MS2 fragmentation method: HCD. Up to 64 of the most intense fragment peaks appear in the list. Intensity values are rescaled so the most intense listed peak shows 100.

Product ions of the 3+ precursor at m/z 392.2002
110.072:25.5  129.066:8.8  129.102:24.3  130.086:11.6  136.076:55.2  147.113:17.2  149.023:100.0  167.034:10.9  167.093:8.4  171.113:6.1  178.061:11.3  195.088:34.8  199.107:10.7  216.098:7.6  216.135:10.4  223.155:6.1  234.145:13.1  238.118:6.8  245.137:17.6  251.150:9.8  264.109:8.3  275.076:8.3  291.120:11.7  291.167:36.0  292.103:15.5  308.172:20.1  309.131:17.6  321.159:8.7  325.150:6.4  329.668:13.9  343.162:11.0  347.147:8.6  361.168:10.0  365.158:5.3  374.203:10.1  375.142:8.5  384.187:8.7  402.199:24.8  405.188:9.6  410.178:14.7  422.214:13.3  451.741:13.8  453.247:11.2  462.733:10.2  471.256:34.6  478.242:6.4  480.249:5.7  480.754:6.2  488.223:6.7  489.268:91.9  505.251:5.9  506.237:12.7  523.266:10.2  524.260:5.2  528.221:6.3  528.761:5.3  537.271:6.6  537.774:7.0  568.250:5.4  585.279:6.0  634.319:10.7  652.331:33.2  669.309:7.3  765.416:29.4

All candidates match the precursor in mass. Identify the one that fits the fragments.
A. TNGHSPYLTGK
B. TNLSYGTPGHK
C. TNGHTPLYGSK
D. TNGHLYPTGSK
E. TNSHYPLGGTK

It's D: TNGHLYPTGSK. Matched fragment ions of the b and y series: 8 for A, 4 for B, 9 for C, 13 for D and 4 for E.

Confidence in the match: 0.99
Marked peaks: 110.072 -> imm. H | 129.102 -> y1-18 | 130.086 -> y1-17 | 136.076 -> imm. Y | 147.113 -> y1 | 167.093 -> int. GH-28 | 171.113 -> int. PT-28 | 195.088 -> int. GH | 199.107 -> int. PT | 216.098 -> b2 | 216.135 -> y2-18 | 223.155 -> int. HL-28 | 234.145 -> y2 | 245.137 -> y5^2+ | 251.150 -> int. HL | 291.167 -> y3 | 308.172 -> int. GHL | 309.131 -> int. NGH | 343.162 -> int. PTGS | 374.203 -> y4-18 | 410.178 -> b4 | 422.214 -> int. NGHL | 451.741 -> y8^2+ | 471.256 -> y5-18 | 480.249 -> y9^2+ | 480.754 -> y9^2+ isotope | 489.268 -> y5 | 505.251 -> b5-18 | 506.237 -> b5-17 | 523.266 -> b5 | 528.761 -> y10-17^2+ | 537.271 -> y10^2+ | 537.774 -> y10^2+ isotope | 634.319 -> y6-18 | 652.331 -> y6 | 765.416 -> y7